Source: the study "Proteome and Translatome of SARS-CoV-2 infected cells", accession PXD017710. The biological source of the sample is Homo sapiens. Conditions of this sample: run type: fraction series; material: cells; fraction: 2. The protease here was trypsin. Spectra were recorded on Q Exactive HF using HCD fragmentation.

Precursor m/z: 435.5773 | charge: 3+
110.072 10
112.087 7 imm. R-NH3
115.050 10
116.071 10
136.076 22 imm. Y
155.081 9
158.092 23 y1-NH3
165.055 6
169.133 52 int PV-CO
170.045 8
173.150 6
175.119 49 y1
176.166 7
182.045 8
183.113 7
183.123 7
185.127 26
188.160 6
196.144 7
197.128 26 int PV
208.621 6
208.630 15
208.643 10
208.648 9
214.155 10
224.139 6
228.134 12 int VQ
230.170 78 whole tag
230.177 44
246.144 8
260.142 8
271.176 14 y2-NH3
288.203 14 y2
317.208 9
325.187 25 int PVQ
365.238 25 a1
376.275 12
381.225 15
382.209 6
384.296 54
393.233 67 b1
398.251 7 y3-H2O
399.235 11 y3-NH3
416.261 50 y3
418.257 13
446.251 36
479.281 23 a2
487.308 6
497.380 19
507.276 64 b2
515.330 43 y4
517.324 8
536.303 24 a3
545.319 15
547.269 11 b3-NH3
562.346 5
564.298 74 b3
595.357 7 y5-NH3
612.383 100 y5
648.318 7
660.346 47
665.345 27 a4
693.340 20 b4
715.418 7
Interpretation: [TMT6plex]-YNGEPVQIR (99%)
Formula: C55[13C]4H94N15[15N]O17; Precursor mass error: +1.0 ppm; Bond coverage: 8 of 8; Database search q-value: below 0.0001; Source protein: Villin-1 (VIL1, P09327); Location: 470-478; Protein's organism: Homo sapiens; Measured neutral mass: 1303.710 Da